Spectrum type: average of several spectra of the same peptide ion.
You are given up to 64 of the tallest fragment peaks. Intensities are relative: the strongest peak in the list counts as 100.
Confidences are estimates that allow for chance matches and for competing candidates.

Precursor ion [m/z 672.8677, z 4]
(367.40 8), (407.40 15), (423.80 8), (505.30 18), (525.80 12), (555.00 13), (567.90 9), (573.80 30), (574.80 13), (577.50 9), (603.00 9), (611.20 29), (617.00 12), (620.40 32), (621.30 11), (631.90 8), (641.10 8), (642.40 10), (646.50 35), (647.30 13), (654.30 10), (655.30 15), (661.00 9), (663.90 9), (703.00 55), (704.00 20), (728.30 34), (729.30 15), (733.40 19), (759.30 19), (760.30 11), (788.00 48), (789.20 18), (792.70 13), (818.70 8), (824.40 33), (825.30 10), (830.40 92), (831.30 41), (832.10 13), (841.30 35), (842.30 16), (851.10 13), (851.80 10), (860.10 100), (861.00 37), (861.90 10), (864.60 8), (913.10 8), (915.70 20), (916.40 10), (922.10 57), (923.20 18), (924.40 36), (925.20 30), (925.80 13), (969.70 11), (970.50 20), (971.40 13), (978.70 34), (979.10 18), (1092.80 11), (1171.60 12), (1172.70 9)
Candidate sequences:
- SLLREEIEGSGILSKDDIIDVMKK, secure, 99%
Mods: none | Molecular formula: C116H202N30O40S | Theoretical neutral mass: 2687.4415 Da | Order not shown by the fragments: S1-L2, L3-E6, G9-S10, K15-D16, V21-K24
Assignments:
y6^2+: 367.40
y7^2+: 423.80
y4: 505.30
y10^2+: 603.00
y5: 620.40
y5 13C: 621.30
y11^2+: 646.50
y12^2+: 703.00
b6: 728.30
b6 13C: 729.30
y6: 733.40
y14^2+: 788.00
b7-17 or y22-18^3+: 824.40
y22^3+: 830.40
y16^2+: 860.10
b16^2+: 864.60
b17-18^2+: 913.10
b17^2+: 922.10
y17^2+: 924.40
b8: 970.50
b8 13C: 971.40
b18^2+: 978.70
b20^2+: 1092.80
b11: 1171.60
b11 13C: 1172.70

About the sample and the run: The sample was sourced from Escherichia coli. Fragmented by CID. Fragment masses are of low resolution, good to about 0.5 m/z.